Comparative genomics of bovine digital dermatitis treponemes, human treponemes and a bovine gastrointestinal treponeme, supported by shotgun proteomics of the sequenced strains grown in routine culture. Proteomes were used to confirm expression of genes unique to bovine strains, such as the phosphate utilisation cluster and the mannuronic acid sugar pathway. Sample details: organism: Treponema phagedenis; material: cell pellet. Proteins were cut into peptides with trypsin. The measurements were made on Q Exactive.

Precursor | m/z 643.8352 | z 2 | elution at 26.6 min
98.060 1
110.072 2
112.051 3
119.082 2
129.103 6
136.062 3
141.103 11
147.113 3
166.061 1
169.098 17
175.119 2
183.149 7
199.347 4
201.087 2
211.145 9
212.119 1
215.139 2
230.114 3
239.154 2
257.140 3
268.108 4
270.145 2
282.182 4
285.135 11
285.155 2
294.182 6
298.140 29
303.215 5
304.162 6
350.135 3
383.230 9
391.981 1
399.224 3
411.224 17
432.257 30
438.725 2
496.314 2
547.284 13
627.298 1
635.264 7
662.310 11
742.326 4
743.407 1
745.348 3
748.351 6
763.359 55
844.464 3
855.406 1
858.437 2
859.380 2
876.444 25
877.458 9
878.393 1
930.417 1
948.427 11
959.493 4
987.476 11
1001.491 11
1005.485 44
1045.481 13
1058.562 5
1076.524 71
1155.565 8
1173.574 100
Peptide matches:
1) IPAEITDDERK 0.99
Mods: none | Chemical formula: C54H91N15O21 | Calculated mass: 1285.6514 Da | Error: +3.5 ppm | Explained intensity: 77% | Cleavages seen: 10 of 10 | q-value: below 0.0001 | Precursor neutral mass: 1285.656 Da
What each peak is:
98.060 1 ?
110.072 2 ?
112.051 3 ?
119.082 2 ?
129.103 6 y1-H2O
136.062 3 ?
141.103 11 internal PA-CO
147.113 3 y1
166.061 1 ?
169.098 17 internal PA
175.119 2 ?
183.149 7 a2
199.347 4 ?
201.087 2 internal AE
211.145 9 b2
212.119 1 ?
215.139 2 internal IT
230.114 3 ?
239.154 2 ?
257.140 3 ?
268.108 4 ?
270.145 2 ?
282.182 4 b3
285.135 11 ?
285.155 2 ?
294.182 6 ?
298.140 29 internal PAE
303.215 5 y2
304.162 6 ?
350.135 3 ?
383.230 9 a4
391.981 1 ?
399.224 3 ?
411.224 17 b4
432.257 30 y3
438.725 2 y7(2+)
496.314 2 ?
547.284 13 y4
627.298 1 internal PAEITD
635.264 7 ?
662.310 11 y5
742.326 4 ?
743.407 1 ?
745.348 3 y6-H2O
748.351 6 ?
763.359 55 y6
844.464 3 ?
855.406 1 b8
858.437 2 y7-H2O
859.380 2 ?
876.444 25 y7
877.458 9 ?
878.393 1 ?
930.417 1 ?
948.427 11 ?
959.493 4 ?
987.476 11 y8-H2O
1001.491 11 ?
1005.485 44 y8
1045.481 13 ?
1058.562 5 ?
1076.524 71 y9
1155.565 8 y10-H2O
1173.574 100 y10